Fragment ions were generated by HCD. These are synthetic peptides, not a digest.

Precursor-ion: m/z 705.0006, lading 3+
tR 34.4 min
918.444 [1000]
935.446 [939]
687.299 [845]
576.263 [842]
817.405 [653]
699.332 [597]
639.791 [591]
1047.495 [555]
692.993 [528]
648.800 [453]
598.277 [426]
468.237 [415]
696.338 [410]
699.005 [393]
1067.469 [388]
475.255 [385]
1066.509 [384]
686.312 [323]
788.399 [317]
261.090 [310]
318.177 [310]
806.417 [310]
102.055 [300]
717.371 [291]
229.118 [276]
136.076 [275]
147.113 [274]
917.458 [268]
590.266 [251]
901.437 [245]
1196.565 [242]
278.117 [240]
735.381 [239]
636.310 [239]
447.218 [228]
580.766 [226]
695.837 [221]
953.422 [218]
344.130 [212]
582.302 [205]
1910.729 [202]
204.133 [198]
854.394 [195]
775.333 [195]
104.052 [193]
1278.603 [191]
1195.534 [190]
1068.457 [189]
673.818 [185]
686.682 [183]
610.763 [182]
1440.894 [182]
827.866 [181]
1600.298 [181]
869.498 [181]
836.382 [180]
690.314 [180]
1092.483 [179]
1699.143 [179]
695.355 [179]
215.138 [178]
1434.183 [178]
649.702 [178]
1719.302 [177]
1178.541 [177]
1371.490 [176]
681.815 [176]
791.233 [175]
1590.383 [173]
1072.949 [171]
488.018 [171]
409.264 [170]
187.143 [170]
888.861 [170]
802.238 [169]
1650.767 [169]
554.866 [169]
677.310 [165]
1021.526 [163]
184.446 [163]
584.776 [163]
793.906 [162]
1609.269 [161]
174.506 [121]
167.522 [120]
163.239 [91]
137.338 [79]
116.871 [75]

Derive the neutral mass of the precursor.
First m/z − 1.00728, then × 3: 2111.980 Da.

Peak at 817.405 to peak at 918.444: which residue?
The residue mass of threonine (T) is 101.048, which matches the gap of 101.039.

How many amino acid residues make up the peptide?
The peptide has 18 residues.

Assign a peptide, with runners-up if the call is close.
  EQQHLVAEMETLQEENGK, probability 99%

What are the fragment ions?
{"y1": 147.113, "y2": 204.133, "y3": 318.177, "y4": 447.218, "y5": 576.263, "y7": 817.405, "y8": 918.444, "y9": 1047.495, "y10": 1178.541, "b5": 636.310, "b6": 735.381, "b7": 806.417, "b8": 935.446, "b8++": 468.237, "b9": 1066.509, "b10": 1195.534, "b10++": 598.277, "b11++": 648.800, "y6-H2O": 686.312, "y6-NH3": 687.299, "y8-NH3": 901.437, "y10-H2O++": 580.766, "b6-H2O": 717.371, "b7-H2O": 788.399, "b8-H2O": 917.458, "b11-H2O": 1278.603, "b11-H2O++": 639.791, "b12-H2O++": 696.338, "a1": 102.055, "p-H2O+++": 699.005, "p-NH3+++": 699.332, "internal-TL-CO": 187.143, "internal-TL": 215.138, "internal-EM": 261.090, "imm(M)": 104.052}

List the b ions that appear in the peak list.
b5, b6, b7, b8, b9, b10 and b11.

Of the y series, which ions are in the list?
y1, y2, y3, y4, y5, y7, y8, y9 and y10.

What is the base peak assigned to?
The identity of the m/z 918.444 peak is y8: the last 8 residues (TLQEENGK), charge 1+.